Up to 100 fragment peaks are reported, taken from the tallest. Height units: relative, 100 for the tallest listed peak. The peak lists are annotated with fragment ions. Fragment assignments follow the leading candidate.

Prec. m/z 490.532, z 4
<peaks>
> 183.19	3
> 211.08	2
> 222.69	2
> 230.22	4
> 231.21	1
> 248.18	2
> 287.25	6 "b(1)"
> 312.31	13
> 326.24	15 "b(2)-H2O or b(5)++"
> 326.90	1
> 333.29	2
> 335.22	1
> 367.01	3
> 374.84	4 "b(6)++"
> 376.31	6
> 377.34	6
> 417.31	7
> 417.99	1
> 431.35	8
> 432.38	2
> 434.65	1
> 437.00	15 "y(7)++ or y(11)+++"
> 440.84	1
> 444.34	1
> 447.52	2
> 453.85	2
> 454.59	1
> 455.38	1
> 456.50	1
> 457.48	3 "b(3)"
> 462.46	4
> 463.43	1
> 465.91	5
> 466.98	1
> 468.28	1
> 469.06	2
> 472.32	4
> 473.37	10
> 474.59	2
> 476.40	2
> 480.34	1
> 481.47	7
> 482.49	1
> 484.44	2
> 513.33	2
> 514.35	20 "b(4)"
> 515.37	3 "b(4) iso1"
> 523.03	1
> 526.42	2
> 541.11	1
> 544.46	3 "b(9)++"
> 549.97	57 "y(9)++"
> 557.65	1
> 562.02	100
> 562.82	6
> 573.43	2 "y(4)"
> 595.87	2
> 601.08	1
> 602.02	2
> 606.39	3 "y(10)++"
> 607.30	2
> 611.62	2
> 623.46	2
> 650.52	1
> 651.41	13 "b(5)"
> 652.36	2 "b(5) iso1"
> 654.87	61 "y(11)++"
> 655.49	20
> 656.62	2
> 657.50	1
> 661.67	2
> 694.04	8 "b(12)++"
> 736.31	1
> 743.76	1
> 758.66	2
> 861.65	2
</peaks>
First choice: [TMT6plex]-GGLGHPLPELADELRR (prob. 99%)
Mods: a TMT 6/10/11-plex tag on the N-terminus; Formula: C83[13C]4H144N25[15N]O25; Calculated monoisotopic mass: 1958.0900 Da; Explained intensity: 44%; Backbone bonds with an ion: 8 of 15; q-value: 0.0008; Organism: Homo sapiens; Precursor neutral mass: 1958.099 Da; Order not fixed by the main ion series: G2-L3, P8-E9, L10-D12, E13-R16

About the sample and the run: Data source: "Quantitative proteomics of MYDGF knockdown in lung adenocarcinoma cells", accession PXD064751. Taxonomy: Homo sapiens. Digestion of the proteins employed trypsin. Setup: Orbitrap Fusion Lumos, CID. Expect fragment mass errors of up to 0.5 m/z.